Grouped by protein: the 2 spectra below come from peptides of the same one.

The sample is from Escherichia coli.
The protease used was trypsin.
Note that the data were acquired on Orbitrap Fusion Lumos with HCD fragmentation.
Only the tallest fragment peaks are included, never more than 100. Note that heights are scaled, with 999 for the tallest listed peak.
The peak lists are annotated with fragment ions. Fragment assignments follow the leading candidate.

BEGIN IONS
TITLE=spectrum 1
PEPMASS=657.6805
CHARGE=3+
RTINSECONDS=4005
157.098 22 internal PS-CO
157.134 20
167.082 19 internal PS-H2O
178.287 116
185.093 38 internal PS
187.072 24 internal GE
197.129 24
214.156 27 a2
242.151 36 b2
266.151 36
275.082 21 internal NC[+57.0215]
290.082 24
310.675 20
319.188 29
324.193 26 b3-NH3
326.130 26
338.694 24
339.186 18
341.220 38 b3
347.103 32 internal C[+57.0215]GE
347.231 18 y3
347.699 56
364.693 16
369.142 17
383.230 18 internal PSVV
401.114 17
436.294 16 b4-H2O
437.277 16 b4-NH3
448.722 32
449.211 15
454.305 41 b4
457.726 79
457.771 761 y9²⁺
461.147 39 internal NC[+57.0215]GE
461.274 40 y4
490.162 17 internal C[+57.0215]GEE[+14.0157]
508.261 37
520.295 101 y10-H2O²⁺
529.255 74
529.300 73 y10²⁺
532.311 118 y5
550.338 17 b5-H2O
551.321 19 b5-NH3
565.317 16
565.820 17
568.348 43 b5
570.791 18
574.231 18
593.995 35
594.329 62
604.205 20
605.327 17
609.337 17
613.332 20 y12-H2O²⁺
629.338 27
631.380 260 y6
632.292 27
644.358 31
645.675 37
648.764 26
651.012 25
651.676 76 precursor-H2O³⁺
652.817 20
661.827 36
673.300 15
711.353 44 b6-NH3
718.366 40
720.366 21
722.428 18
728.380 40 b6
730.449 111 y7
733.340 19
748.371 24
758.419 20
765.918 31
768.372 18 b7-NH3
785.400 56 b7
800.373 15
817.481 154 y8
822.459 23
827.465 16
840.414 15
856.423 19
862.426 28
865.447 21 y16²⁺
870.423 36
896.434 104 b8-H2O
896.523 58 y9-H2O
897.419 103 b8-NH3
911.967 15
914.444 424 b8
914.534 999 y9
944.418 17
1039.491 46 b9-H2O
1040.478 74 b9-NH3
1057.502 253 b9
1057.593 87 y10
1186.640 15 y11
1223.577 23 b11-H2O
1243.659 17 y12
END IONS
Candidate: QIVLNC[+57.0215]GEE[+14.0157]PSVVANTVK
Confidence: 90%
Other contenders: none found

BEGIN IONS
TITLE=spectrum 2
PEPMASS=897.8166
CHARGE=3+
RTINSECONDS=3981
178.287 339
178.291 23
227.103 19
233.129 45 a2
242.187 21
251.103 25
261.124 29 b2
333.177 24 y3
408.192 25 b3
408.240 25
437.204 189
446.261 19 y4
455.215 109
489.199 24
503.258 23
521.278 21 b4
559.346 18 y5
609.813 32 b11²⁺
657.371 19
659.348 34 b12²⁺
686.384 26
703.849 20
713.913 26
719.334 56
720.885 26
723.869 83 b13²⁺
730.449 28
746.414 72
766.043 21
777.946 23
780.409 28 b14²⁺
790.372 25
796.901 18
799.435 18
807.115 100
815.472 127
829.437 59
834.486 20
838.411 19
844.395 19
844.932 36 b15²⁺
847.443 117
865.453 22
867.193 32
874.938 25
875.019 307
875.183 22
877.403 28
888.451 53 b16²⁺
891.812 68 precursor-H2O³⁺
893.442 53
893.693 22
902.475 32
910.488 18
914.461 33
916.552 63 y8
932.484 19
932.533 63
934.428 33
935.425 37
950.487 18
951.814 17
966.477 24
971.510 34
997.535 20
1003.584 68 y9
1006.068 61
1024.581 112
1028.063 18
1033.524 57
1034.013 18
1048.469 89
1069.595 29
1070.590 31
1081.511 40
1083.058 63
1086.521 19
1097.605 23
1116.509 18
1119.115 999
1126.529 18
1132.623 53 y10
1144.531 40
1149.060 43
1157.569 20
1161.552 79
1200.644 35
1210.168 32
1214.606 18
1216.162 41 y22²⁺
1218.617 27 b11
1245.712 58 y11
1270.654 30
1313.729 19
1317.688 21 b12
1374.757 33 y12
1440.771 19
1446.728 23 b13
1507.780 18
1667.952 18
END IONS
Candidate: PYFINKPETGAVELESPFILLADK
Confidence: 99%
Other contenders: none found

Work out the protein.
Chaperonin GroEL (groEL, P0A6F7).

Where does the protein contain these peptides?
PYFINKPETGAVELESPFILLADK (202-225), QIVLNCGEEPSVVANTVK (453-470).

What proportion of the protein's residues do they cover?
That is 42 of 548 residues, so 8%.